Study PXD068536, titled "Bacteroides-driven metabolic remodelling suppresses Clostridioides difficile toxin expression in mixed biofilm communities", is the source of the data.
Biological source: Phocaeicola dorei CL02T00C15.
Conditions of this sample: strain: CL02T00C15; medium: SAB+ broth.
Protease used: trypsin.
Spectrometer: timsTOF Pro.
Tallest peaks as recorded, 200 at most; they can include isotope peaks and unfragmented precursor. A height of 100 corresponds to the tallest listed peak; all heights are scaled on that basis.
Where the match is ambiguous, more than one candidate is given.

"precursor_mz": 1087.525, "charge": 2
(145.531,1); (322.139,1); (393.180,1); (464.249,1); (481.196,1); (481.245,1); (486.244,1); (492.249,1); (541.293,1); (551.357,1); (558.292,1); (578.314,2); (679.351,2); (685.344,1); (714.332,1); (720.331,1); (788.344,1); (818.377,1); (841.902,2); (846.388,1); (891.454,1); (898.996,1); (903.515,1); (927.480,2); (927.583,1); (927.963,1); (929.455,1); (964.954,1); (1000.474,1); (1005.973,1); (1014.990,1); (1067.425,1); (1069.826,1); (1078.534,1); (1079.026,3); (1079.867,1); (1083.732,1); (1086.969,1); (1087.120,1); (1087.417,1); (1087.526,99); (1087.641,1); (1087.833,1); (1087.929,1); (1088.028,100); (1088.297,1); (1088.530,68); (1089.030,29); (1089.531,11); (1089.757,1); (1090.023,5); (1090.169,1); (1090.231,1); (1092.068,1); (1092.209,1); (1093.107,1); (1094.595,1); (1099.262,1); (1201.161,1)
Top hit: AYSAVGPSTSKDETTTTSSGVK [fairly high]
Elemental formula: C90H148N24O38
Precursor neutral mass: 2173.035 Da
Order not shown by the fragments: A1-S3, G6-T15, T17-G20, V21-K22
Annotation: y6 578.314, y7 679.351, y17^2 841.902, y18^2 891.454, b3 322.139, b4 393.180, b5 492.249, b20^2 964.954, b21-NH3^2 1005.973, a5 464.249, precursor-H2O^2 1078.534, precursor-NH3^2 1079.026, precursor^2 1087.526